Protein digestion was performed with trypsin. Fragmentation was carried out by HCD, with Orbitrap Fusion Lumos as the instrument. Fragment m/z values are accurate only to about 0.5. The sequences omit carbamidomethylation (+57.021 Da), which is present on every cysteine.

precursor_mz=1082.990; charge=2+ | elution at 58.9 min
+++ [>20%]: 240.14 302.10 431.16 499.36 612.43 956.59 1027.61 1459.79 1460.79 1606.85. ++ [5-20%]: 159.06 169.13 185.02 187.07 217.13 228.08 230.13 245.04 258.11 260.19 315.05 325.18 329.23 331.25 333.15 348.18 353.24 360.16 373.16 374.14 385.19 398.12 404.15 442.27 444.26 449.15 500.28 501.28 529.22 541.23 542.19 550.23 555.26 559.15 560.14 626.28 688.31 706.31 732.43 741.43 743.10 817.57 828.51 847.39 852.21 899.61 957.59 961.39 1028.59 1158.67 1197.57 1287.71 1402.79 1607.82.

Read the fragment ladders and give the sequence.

Given a precursor m/z of 1082.990 and a charge of 2+, the neutral mass equals 2163.965 Da.

y series, read from the C-terminus, starting from water plus a proton (19.018):
y2 260.19: +241.17 = a gap that could be K/Q + L/I
y3 331.25: +71.06 = A
y5 499.36: +168.11 = a gap that could be A + P
y6 612.43: +113.07 = L/I
y7 741.43: +129.00 = E
y8 828.51: +87.08 = S
y9 899.61: +71.10 = A
y10 956.59: +56.98 = G
y11 1027.61: +71.02 = A
y12 1158.67: +131.06 = M
y13 1287.71: +129.04 = E
y14 1402.79: +115.08 = D
y15 1459.79: +57.00 = G
y16 1606.85: +147.06 = F
Mass difference, last y ion to MH+: 558.12 = a stretch that the mass alone does not identify

b ions in order from the N-terminus, measured from a proton (1.007):
b(n) 187.07: +186.06 = a gap that could be W, or A + D, or E + G, or S + V
b(n) 302.10: +115.03 = D
b(n) 431.16: +129.06 = E
b(n) 559.15: +127.99 = K/Q
b(n) 706.31: +147.16 = F

Result: [186.06]DE(K/Q)FGDEMAGASEL[168.11]A[241.17], incomplete where a mass is shown. Each L may be isoleucine.

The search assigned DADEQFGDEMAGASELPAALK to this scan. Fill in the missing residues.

186.06 Da is DA, whose residues add up to 186.064.
168.11 Da is PA, whose residues add up to 168.090.
241.17 Da is LK, whose residues add up to 241.179.
Total: 2163.963 Da calculated, 2163.965 Da from the precursor.

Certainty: near certain, 99%
Fragment assignments:
* 260.19 = y2 +LK
* 331.25 = y3 +A
* 499.36 = y5 +PA
* 612.43 = y6 +L
* 741.43 = y7 +E
* 828.51 = y8 +S
* 899.61 = y9 +A
* 956.59 = y10 +G
* 1027.61 = y11 +A
* 1158.67 = y12 +M
* 1287.71 = y13 +E
* 1402.79 = y14 +D
* 1459.79 = y15 +G
* 1606.85 = y16 +F
* 187.07 = b2 +DA
* 302.10 = b3 +D
* 431.16 = b4 +E
* 559.15 = b5 +Q
* 706.31 = b6 +F
* 385.19 = y4-17
* 169.13 = b2-18
* 541.23 = b5-18
* 542.19 = b5-17
* 688.31 = b6-18
* 159.06 = a2
* 500.28 = y5 isotope
* 957.59 = y10 isotope
* 1028.59 = y11 isotope
* 1460.79 = y15 isotope
* 1607.82 = y16 isotope